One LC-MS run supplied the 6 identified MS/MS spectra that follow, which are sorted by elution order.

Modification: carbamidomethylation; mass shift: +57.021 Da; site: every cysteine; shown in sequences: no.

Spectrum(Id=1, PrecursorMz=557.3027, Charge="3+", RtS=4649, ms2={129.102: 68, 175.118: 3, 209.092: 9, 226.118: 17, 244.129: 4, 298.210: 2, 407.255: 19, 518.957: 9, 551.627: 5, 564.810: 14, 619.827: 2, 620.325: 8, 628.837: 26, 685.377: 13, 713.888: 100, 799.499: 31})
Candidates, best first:
1. DKGLQAEDVVAVNRR (probable)
Mods: none; Molecular formula: C69H120N24O24; Precursor error: -2.7 ppm; Explained intensity: 67%; Protein's organism: Pseudomonas putida
Fragment assignments:
ion	m/z
y1	175.12
b2-H2O	226.12
b2	244.13
y7 2+	407.26
y14 3+	518.96
prec-NH3 3+	551.63
y10 2+	564.81
y11-H2O 2+	619.83
y11-NH3 2+	620.33
y11 2+	628.84
y12 2+	685.38
y13 2+	713.89

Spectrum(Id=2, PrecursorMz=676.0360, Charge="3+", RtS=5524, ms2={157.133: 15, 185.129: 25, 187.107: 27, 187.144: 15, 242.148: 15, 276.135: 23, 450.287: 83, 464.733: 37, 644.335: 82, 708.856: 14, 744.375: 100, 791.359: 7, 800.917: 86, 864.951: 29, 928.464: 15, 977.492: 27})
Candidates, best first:
1. ALLQIAEPGQSPQPHQRR (probable)
Mods: none; Molecular formula: C87H144N30O26; Precursor error: -0.3 ppm; Explained intensity: 61%; Protein's organism: Pseudomonas putida
Fragment assignments:
ion	m/z
a2	157.13
b2	185.13
int. LQ	242.15
y11 2+	644.34
y12 2+	708.86
y13 2+	744.38
y14 2+	800.92
y15 2+	864.95

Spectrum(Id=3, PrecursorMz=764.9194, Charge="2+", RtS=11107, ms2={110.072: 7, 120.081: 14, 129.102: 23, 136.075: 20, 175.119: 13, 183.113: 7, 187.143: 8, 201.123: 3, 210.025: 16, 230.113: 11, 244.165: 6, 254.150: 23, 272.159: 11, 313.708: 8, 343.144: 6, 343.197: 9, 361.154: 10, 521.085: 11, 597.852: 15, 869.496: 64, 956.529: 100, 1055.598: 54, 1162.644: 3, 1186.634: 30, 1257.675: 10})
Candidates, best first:
1. LSAAMVSPVWLQAR (confident)
Mods: none; Molecular formula: C69H113N19O18S; Precursor error: +0.7 ppm; Explained intensity: 73%; Protein's organism: Pseudomonas putida
Fragment assignments:
ion	m/z
y1	175.12
b2-H2O	183.11
b2	201.12
int. SAA	230.11
a3	244.17
b3-H2O	254.15
b3	272.16
b4	343.20
int. SAAM	361.15
y7	869.50
y8	956.53
y9	1055.60
y10	1186.63
y11	1257.68

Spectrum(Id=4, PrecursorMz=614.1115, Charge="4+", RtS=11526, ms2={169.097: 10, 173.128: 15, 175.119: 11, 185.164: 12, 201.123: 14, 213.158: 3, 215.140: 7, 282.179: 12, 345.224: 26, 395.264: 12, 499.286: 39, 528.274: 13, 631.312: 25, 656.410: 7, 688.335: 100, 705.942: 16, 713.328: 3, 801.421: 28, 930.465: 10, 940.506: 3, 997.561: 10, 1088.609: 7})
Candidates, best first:
1. LPALLAAHKPSLVVLELGGNDGLR (probable)
Mods: none; Molecular formula: C111H189N31O31; Precursor error: +0.1 ppm; Explained intensity: 79%; Protein's organism: Pseudomonas putida
Fragment assignments:
ion	m/z
int. PA	169.10
int. SL-CO	173.13
y1	175.12
int. LV-CO	185.16
int. SL	201.12
int. LV	213.16
b3	282.18
y3	345.22
b4	395.26
y6	631.31
b13 2+	656.41
y7	688.34
b14 2+	705.94
y8	801.42
y9	930.47

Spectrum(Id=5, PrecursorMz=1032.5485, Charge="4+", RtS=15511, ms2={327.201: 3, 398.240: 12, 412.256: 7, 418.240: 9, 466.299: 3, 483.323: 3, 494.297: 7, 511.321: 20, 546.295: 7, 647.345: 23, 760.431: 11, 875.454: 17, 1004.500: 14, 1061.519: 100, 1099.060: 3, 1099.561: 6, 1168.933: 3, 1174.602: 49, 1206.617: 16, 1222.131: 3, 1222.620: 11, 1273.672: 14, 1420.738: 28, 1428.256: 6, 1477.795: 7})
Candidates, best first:
1. LALNVLNNSPLPVPTLRDIEDHDAVFVLGEDLTQTAAR (probable)
Mods: none; Molecular formula: C182H296N50O59; Precursor error: -1.2 ppm; Explained intensity: 84%; Protein's organism: Pseudomonas putida
Fragment assignments:
ion	m/z
int. LNV	327.20
int. ALNV	398.24
b4	412.26
y4	418.24
b5-NH3	494.30
b5	511.32
y5	546.30
y6	647.35
y7	760.43
y8	875.45
y9	1004.50
y10	1061.52
y11	1174.60
y12	1273.67
y13	1420.74

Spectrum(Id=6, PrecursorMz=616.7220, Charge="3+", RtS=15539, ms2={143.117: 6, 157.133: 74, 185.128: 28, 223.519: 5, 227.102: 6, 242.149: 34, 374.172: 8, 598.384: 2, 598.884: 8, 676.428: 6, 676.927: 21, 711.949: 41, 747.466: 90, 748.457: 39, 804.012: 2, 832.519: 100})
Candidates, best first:
1. AIGIAAGVGLLIGLLANRR (probable)
Mods: none; Molecular formula: C83H150N26O21; Precursor error: -1.5 ppm; Explained intensity: 80%; Protein's organism: Pseudomonas putida
Fragment assignments:
ion	m/z
a2	157.13
b2	185.13
b3	242.15
y11 2+	598.38
y13 2+	676.43
y14 2+	711.95
y15 2+	747.47
y16 2+	804.01
y17 2+	832.52

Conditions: Derived from Pseudomonas putida KT2440. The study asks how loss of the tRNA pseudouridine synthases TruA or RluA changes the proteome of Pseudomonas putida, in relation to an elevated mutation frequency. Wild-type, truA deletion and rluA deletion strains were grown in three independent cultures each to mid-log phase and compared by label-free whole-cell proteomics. Sample conditions: strain: PaW85 (KT2440 isogenic); material: whole cells; genotype: rluA deletion; medium: M9 glucose + casamino acids; time: mid-log phase. Proteolysis: trypsin. Measurements were performed with LTQ Orbitrap XL as the instrument.